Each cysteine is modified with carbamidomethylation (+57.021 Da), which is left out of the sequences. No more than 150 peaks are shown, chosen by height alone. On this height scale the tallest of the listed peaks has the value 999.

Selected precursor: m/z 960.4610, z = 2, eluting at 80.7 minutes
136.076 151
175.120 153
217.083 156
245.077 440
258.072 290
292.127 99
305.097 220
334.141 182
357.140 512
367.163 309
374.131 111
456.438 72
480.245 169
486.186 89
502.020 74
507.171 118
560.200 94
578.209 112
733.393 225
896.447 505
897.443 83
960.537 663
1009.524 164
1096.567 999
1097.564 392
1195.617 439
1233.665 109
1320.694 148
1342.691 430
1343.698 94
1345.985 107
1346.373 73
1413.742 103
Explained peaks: 175.12 y1 +R, 733.39 y6, 896.45 y7 +Y, 1009.52 y8 +L, 1096.57 y9 +S, 1195.62 y10 +V, 1342.69 y11 +F, 1413.74 y12 +A, 245.08 b2 +DE, 507.17 b4 +FD, 578.21 b5 +A, 374.13 b3-H2O, 560.20 b5-H2O, 217.08 a2, 334.14 int. FDA, 136.08 Y immonium, 897.44 y7 isotope, 1097.56 y9 isotope, 1343.70 y11 isotope
Top candidate: DEFDAFVSLYETSQIR
Confidence: 0.99
Mods: none; Mass error: +6.5 ppm; Share of listed intensity explained: 63%; Bond coverage: 9 of 15; Source protein: Amidase domain-containing protein (SMACR_07005, A0A8S8ZT19); Order not fixed by the main ion series: D1-E2, F3-D4, E11-I15

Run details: Sampled organism(s): Sordaria macrospora. Experimental condition: genotype: wild type; medium: SWG medium. enzyme=trypsin. Data were collected with HCD fragmentation on Q Exactive HF.